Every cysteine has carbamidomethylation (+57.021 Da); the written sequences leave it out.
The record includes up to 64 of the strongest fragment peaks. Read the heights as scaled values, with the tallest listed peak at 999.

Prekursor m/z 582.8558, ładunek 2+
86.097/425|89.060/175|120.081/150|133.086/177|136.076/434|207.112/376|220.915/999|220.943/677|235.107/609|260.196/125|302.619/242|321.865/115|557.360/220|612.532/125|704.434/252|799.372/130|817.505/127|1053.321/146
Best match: YALIFSPILK, probability 99%
Modifications: none; Elemental formula: C59H93N11O13; Error: +1.4 ppm; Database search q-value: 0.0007; Organism: Plasmodium falciparum; Observed mass: 1163.697 Da; Residues the ladder does not order: Y1-A2, S6-I8, L9-K10
Assigned peaks: 86.097 = imm. L/I, 120.081 = imm. F, 136.076 = imm. Y, 207.112 = a2, 235.107 = b2, 260.196 = y2, 557.360 = y5, 704.434 = y6, 817.505 = y7

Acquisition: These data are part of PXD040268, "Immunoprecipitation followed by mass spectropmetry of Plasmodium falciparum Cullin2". Sample: Plasmodium falciparum 3D7. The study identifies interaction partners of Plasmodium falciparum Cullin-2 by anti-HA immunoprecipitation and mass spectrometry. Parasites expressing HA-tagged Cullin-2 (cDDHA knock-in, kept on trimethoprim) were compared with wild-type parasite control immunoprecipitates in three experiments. Digested with trypsin. Acquisition details: instrument Q Exactive HF, fragmentation HCD.